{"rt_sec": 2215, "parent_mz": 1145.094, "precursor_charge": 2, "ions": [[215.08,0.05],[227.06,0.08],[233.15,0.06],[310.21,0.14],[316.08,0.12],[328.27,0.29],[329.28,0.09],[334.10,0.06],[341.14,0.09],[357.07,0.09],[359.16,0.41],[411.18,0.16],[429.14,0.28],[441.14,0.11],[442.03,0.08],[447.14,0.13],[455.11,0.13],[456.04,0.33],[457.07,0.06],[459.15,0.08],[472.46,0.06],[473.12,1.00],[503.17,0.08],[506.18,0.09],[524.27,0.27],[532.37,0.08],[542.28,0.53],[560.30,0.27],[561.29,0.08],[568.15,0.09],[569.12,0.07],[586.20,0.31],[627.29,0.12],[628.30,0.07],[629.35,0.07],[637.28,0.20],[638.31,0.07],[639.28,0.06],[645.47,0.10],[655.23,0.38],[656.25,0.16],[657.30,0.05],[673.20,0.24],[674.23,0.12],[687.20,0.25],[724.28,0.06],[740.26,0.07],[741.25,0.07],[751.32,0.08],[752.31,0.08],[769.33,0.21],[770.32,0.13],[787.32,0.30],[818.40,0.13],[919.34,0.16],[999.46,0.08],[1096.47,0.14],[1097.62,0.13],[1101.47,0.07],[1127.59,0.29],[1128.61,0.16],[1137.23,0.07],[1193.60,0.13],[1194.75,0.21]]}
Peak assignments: y4 = 503.17; b5 = 627.29; b6 +I = 740.26; y3-H2O = 357.07; b4-NH3 = 473.12; y9 or b9 = 1096.47; y10 or b10 = 1193.60
Plausible peptides:
* KIFTHIENLPEETAYQEVK: good, 90%
PTMs: none; Elemental formula: C104H161N25O33; Intensity explained: 16%; Bonds covered: 3 of 18; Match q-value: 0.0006; Source protein: Uncharacterized protein YisT (yisT, O07939); Species: Bacillus subtilis; Observed mass: 2288.173 Da

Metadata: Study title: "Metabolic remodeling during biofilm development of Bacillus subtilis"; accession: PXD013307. Sample species: Bacillus subtilis subsp. subtilis NCIB 3610 = ATCC 6051 = DSM 10. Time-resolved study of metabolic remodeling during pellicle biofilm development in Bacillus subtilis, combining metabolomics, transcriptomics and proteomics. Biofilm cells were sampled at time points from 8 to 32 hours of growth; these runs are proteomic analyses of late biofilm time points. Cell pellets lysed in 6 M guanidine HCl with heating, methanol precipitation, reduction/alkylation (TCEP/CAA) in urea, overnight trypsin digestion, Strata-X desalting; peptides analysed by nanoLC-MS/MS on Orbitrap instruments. Experimental condition: strain: NCIB 3610; material: pellicle biofilm cells; time: 28 h. The digestion used trypsin. The technique used to fragment the peptides was HCD. Expect fragment mass errors of up to 0.5 m/z.